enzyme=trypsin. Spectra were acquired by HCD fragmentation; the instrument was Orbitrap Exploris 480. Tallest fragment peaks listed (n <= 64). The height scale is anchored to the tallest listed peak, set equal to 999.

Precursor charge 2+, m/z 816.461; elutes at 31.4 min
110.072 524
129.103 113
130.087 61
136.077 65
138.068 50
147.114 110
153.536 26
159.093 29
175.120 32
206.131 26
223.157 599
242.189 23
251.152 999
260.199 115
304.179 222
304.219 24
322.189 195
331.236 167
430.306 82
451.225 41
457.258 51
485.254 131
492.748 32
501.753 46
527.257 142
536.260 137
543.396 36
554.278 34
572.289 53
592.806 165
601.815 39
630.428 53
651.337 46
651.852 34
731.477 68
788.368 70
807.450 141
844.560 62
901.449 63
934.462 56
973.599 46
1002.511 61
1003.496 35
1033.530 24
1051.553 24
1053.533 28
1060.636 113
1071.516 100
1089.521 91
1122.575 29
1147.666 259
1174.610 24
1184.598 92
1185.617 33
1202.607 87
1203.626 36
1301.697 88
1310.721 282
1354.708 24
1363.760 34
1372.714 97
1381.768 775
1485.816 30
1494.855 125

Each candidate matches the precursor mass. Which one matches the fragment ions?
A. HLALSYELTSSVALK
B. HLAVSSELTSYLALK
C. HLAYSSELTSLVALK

Option C: HLAYSSELTSLVALK. Count of matched b and y ions: 15 for A, 12 for B and 29 for C.

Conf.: 99%
Ion assignments: 251.152 is b2 | 1381.768 is y13 | 223.157 is a2 | 110.072 is Imm-H | 1310.721 is y12 | 1147.666 is y11 | 304.179 is b3-H2O | 322.189 is b3 | 331.236 is y3 | 592.806 is b11-H2O 2+ | 807.450 is p-H2O 2+ | 536.260 is b10-H2O 2+ | 485.254 is b4 | 1494.855 is y14 | 260.199 is y2 | 129.103 is y1-H2O | 1060.636 is y10 | 147.114 is y1 | 1071.516 is b10-H2O | 1372.714 is b13 | 1184.598 is b11-H2O | 1089.521 is b10 | 1301.697 is b12 | 1202.607 is b11 | 430.306 is y4 | 788.368 is b7 | 731.477 is y7 | 136.077 is Imm-Y | 901.449 is b8 | 844.560 is y8 | 130.087 is y1-NH3 | 1002.511 is b9 | 572.289 is b5 | 630.428 is y6 | 457.258 is a4 | 651.337 is b12 2+ | 973.599 is y9 | 501.753 is b9 2+ | 451.225 is b8 2+ | 601.815 is b11 2+ | 543.396 is y5 | 1363.760 is y13-H2O | 554.278 is b5-H2O | 492.748 is b9-H2O 2+ | 1485.816 is b14 | 1354.708 is b13-H2O | 242.189 is y2-H2O